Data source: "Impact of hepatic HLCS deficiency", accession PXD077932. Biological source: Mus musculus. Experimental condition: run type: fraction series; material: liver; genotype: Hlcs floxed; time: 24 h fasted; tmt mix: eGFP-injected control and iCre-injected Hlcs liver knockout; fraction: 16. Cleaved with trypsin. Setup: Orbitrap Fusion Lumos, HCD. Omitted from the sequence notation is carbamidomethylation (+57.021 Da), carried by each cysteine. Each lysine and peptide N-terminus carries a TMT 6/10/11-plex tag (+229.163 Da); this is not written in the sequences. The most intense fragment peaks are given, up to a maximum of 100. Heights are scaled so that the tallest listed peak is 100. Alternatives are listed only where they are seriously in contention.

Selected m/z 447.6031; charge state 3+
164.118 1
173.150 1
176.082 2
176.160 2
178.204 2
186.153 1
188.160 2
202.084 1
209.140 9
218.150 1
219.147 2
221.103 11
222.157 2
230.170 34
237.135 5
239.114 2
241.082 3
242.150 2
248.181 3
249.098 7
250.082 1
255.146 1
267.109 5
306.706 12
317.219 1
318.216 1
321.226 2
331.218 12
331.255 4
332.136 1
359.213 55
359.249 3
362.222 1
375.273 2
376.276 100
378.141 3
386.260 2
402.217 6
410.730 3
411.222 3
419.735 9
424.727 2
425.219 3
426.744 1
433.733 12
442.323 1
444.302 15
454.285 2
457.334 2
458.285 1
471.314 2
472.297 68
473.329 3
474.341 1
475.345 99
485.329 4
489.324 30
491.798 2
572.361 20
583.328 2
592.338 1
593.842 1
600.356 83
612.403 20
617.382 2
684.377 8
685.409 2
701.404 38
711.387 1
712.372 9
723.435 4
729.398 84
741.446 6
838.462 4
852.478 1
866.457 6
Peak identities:
| m/z | ion |
|---|---|
| 376.276 | y1 |
| 475.345 | y2 |
| 729.398 | b4 |
| 600.356 | b3 |
| 472.297 | b2 |
| 359.213 | b1 |
| 701.404 | a4 |
| 230.170 | intact tag |
| 612.403 | y3 |
| 572.361 | a3 |
| 444.302 | a2 |
| 306.706 | y3^2 |
| 331.218 | a1 |
| 433.733 | b5^2 |
| 209.140 | int. HV-CO |
| 712.372 | b4-NH3 |
| 249.098 | int. EH-H2O |
| 741.446 | y4 |
| 866.457 | b5 |
| 267.109 | int. EH |
| 237.135 | int. HV |
| 838.462 | a5 |
| 723.435 | y4-H2O |
| 425.219 | b5-NH3^2 |
| 359.249 | y1-NH3 |
| 583.328 | b3-NH3 |
| 239.114 | int. EH-CO |
| 242.150 | int. IQ |
| 424.727 | b5-H2O^2 |
| 454.285 | b2-H2O |
| 491.798 | y6^2 |
| 457.334 | y2-H2O |
| 426.744 | y5-NH3^2 |
| 362.222 | y4-H2O^2 |
| 852.478 | y5-NH3 |
| 711.387 | b4-H2O |
Proposed peptide: EIQEHVK, 0.95; ELQEHVK, 0.05
The I/L forms fit the peaks equally well.
Modified residues: only the fixed ones
Formula: C54[13C]8H103N13[15N]2O17
Calculated mass: 1339.7865 Da
Neutral mass: 1339.787 Da
Order not shown by the fragments: none